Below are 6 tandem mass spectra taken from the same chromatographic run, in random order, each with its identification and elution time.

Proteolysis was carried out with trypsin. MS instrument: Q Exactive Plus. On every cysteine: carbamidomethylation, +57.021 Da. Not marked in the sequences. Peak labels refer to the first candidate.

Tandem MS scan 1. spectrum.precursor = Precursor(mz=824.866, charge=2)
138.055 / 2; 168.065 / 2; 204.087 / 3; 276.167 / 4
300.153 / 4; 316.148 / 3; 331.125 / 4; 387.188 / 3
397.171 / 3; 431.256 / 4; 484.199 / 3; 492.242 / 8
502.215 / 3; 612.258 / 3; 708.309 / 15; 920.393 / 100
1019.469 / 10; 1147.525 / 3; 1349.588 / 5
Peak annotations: y2 276.167, y4 492.242, y6 708.309, y8 920.393, y9 1019.469, y10 1147.525, y12 1349.588, b3 300.153, b4 387.188, b5 502.215, b5-H2O 484.199, b6-H2O 612.258, int DLS 316.148, int SDQ 331.125
Peptide matches:
#1 ADLSDQVPDTDSETR (99%)
Retention time: 56.6 min

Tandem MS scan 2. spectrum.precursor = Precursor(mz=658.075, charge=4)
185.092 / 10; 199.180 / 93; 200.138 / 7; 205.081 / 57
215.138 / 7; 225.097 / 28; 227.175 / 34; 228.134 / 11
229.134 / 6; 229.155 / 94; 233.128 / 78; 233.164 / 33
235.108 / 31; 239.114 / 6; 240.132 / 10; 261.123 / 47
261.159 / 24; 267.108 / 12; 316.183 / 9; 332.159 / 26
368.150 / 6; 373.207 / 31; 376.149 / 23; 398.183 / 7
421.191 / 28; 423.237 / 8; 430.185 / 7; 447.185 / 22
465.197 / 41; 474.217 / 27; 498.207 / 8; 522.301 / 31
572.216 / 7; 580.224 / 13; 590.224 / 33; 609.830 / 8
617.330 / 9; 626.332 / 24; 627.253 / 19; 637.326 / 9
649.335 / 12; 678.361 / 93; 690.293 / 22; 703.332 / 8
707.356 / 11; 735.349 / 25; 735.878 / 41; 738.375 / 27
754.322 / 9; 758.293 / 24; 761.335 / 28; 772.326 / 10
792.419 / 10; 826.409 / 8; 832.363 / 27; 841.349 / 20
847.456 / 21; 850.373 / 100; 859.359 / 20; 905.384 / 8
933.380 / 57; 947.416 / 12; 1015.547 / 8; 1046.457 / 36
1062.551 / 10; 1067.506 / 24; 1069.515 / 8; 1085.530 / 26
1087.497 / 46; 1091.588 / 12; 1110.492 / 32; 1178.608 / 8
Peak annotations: y3 423.237, y4 522.301, y5 637.326, y6 738.375, y9 1062.551, y10 2+ 609.830, y11 2+ 678.361, y12 2+ 735.878, y13 2+ 792.419, b2 261.123, b3 398.183, b5 690.293, b6 761.335, b8 933.380, b9 1046.457, b18 3+ 703.332, a2 233.128, a8 905.384
Peptide matches:
#1 M(ox)LHEYAN(deam)GLLDHRVPQTDVTFR (85%)
#2 MLH(ox)EYAN(deam)GLLDHRVPQTDVTFR (10%)
These differ only in where the modification sits.
Retention time: 98.2 min

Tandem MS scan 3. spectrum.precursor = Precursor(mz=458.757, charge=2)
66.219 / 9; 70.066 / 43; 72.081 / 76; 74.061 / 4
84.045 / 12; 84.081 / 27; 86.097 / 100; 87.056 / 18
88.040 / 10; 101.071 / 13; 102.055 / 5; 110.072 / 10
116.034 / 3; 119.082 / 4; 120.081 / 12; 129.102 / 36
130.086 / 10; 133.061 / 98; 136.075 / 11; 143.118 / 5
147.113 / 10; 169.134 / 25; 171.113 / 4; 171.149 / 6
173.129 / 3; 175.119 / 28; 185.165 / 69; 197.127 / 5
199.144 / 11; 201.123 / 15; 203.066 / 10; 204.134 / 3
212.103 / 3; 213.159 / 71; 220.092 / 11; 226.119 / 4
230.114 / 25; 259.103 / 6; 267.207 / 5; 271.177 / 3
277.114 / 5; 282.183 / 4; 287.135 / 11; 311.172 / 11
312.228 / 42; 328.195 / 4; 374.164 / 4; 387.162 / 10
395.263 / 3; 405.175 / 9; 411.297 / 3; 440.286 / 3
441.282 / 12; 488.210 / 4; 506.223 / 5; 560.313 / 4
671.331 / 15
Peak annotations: y1 133.061, y2 220.092, y3 277.114, y4 405.175, y5 506.223, b2 213.159, b3 312.228, b4 411.297, y1-NH3 116.034, y2-NH3 203.066, y3-H2O 259.103, y4-H2O 387.162, y5-H2O 488.210, a2 185.165, int VV-CO 171.149, int VT-CO 173.129, int VV 199.144, int VT 201.123, int TQ-H2O 212.103, int TQ 230.114, int TQG 287.135, int TQGS 374.164, Imm-V 72.081, Imm-T 74.061, Imm-Q-NH3 84.045, Imm-L/I 86.097, Imm-N 87.056, Imm-Q 101.071
Peptide matches:
#1 VLVVTQGSN (99%)
Retention time: 51.1 min

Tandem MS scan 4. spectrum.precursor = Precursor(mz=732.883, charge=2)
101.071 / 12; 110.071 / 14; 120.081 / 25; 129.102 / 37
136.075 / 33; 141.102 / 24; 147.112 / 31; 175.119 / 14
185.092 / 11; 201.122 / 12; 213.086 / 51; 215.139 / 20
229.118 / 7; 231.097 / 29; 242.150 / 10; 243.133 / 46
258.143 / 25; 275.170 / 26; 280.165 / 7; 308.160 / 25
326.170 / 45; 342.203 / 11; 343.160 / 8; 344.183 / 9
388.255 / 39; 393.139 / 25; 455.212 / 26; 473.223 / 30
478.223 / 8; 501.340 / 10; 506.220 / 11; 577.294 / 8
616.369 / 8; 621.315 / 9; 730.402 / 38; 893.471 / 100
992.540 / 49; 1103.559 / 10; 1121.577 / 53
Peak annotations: y1 147.112, y2 275.170, y3 388.255, y4 501.340, y5 616.369, y6 730.402, y7 893.471, y8 992.540, y9 1121.577, b2 231.097, b3 344.183, b4 473.223, y1-H2O 129.102, y2-NH3 258.143, y9-H2O 1103.559, b2-H2O 213.086, b3-H2O 326.170, b4-H2O 455.212, int EV-CO 201.122, int TI 215.139, int EV 229.118, int IQ 242.150, int IE 243.133, int IEV 342.203, int NDI 343.160, int YND 393.139, int EVYN 506.220, Imm-Q 101.071, Imm-Y 136.075
Peptide matches:
#1 ETIEVYNDIIQK (99%)
Retention time: 100.0 min

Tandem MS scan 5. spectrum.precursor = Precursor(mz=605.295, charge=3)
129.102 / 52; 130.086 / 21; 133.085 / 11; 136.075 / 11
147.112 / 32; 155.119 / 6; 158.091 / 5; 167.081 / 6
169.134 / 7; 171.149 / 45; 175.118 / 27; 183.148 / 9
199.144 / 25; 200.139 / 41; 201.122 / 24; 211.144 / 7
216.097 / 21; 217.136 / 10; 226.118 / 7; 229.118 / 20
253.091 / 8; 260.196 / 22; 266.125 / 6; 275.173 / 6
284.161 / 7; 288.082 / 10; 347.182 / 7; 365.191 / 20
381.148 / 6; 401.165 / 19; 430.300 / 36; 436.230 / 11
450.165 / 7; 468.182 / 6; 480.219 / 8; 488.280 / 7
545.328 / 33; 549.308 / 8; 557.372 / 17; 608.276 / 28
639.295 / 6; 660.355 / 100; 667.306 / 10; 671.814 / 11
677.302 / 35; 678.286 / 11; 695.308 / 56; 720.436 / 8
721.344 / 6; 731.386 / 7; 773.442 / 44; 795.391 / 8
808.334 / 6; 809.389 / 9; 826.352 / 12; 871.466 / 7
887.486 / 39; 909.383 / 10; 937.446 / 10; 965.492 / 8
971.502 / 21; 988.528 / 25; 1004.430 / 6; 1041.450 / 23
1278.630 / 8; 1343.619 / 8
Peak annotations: y1 147.112, y2 260.196, y4 430.300, y5 545.328, y6 660.355, y7 773.442, y8 887.486, y9 988.528, b3 365.191, b4 480.219, b5 608.276, b6 695.308, b7 826.352, y1-H2O 129.102, y1-NH3 130.086, y9-NH3 971.502, b3-H2O 347.182, b6-H2O 677.302, b6-NH3 678.286, b7-H2O 808.334, b8-H2O 909.383, a2 200.139, int IN(deam)-CO 201.122, int QS 216.097, int IN(deam) 229.118, int HD 253.091, int N(deam)DG 288.082, int HDQ 381.148, int IN(deam)DG 401.165, int HDQS 468.182
Peptide matches:
#1 NIHDQSMTNIN(deam)DGLLK (99%)
Retention time: 92.5 min

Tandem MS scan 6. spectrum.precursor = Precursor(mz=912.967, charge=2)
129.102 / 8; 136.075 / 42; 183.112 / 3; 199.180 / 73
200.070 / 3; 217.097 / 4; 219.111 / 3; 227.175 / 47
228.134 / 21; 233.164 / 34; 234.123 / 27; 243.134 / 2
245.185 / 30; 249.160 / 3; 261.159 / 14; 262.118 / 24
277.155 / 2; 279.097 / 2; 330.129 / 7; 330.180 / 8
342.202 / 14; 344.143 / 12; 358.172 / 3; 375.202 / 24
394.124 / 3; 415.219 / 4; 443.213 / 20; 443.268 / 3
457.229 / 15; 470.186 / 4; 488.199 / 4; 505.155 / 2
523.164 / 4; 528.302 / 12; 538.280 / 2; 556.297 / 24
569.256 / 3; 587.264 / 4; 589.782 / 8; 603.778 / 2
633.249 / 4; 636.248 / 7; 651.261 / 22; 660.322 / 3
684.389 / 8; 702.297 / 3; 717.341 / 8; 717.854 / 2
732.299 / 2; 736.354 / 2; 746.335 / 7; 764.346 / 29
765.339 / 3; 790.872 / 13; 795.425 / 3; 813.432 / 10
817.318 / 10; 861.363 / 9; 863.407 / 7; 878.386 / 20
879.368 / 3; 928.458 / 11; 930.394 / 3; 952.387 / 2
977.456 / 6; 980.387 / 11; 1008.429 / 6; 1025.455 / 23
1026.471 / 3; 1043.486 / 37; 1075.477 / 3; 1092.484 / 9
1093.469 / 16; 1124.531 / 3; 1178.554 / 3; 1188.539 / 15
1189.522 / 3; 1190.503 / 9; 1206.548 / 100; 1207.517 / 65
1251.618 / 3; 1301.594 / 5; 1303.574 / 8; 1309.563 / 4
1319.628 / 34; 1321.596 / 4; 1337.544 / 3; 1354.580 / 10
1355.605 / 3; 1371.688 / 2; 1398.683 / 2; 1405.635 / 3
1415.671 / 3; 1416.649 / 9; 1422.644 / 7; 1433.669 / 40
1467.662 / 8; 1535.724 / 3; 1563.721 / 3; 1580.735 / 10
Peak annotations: y2 245.185, b2 227.175, b3 342.202, b4 457.229, b5 556.297, b6 684.389, b7 813.432, b8 928.458, b9 1043.486, b10 1206.548, b10 2+ 603.778, b11 1319.628, b11 2+ 660.322, b12 1433.669, b12 2+ 717.341, b13 1580.735, b13 2+ 790.872, y10-H2O 1251.618, b5-H2O 538.280, b7-H2O 795.425, b10-H2O 1188.539, b10-NH3 1189.522, b12-H2O 1415.671, b12-NH3 1416.649, b13-NH3 1563.721, a2 199.180, a5 528.302, a10 1178.554, int LN 228.134, int FI-CO 233.164, int NF-CO 234.123, int YL-CO 249.160, int FI 261.159, int NF 262.118, int YL 277.155, int DY 279.097, int DDV 330.129, int LDD 344.143, int LNF 375.202, int DDY 394.124, int LDDV 443.213, int KEDD 488.199, int EDDY 523.164, Imm-Y 136.075
Peptide matches:
#1 ILDDVKEDDYLNFIL (99%)
Retention time: 159.6 min